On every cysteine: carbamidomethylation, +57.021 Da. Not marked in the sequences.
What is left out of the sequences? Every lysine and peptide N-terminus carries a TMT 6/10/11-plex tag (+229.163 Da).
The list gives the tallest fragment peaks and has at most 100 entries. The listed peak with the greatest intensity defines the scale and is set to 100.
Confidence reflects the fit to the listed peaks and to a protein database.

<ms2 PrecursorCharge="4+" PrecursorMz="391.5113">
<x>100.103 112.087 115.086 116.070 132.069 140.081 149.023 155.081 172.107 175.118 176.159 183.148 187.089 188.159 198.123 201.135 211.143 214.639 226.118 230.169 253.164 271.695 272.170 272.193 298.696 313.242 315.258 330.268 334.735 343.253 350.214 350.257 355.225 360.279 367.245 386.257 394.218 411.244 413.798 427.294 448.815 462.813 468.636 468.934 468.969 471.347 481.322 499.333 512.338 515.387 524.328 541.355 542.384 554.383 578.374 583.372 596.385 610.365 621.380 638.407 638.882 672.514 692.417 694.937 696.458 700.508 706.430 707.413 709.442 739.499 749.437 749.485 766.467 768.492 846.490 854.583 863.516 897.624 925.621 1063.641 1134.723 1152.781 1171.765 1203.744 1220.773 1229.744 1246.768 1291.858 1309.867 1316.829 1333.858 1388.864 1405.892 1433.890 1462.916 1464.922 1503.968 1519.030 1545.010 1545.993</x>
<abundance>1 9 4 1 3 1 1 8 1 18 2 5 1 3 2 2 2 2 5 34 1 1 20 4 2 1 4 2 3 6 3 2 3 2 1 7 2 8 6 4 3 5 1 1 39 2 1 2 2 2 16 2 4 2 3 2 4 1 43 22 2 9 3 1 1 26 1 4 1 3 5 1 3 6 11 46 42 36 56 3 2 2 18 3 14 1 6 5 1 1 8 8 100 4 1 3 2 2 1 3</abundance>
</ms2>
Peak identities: imm R-NH3 = 112.087, int(PG) = 155.081, y(1) = 175.118, int(PL-CO) = 183.148, int(PL) = 211.143, y(3)(2+) = 214.639, int(PGA) = 226.118, whole tag = 230.169, y(2) = 272.170, a(1) = 315.258, b(1) = 343.253, y(6)(2+) = 355.225, int(PLR) = 367.245, y(3)-NH3 = 411.244, int(KPG) = 512.338, y(4)-NH3 = 524.328, y(4) = 541.355, int(KPGA) = 583.372, y(5)-NH3 = 621.380, y(5) = 638.407, a(2) = 672.514, y(6)-NH3 = 692.417, b(2) = 700.508, y(6) = 709.442, y(7)-NH3 = 749.437, y(7) = 766.467, y(8)-NH3 = 846.490, b(4) = 854.583, y(8) = 863.516, a(5) = 897.624, b(5) = 925.621, y(9)-NH3 = 1203.744, y(9) = 1220.773, b(8) = 1291.858
Best match: LKPGAPLRPR (99%)
Precursor error: -1.6 ppm
Matched intensity: 59%
Protein: Calponin-homology (CH) domain-containing protein (NEMVEDRAFT_v1g239614, A7RNL3)
Protein positions: 590-599
Precursor neutral mass: 1562.016 Da
Order not fixed by the main ion series: none

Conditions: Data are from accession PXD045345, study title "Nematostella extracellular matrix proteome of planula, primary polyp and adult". Organism of origin: Nematostella vectensis. The sample: material: decellularized mesoglea (extracellular matrix). Proteolytic enzyme: trypsin. Instrument = Q Exactive.